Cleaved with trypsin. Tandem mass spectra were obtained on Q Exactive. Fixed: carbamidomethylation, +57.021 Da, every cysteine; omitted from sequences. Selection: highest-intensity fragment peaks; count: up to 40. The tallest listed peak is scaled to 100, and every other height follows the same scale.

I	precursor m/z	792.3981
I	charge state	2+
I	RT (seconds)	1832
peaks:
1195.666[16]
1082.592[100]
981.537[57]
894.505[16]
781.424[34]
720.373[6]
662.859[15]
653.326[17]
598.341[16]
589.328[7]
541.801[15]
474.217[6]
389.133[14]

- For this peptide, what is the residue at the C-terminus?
  Arginine, symbol R.

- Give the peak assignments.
    1082.592 y9
  981.537 y8
  781.424 y6
  653.326 y5
  598.341 y10++
  894.505 y7
  1195.666 y10
  662.859 y11++
  541.801 y9++
  389.133 b4
  589.328 y10-H2O++
  720.373 y12++

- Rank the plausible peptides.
  SGDELTSLKDYVTR, 99%

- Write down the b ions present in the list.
  b4.

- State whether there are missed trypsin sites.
  1 altogether: after K9.

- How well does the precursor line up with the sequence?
  The calculated value is m/z 792.3992, and the resulting error is -1.4 ppm.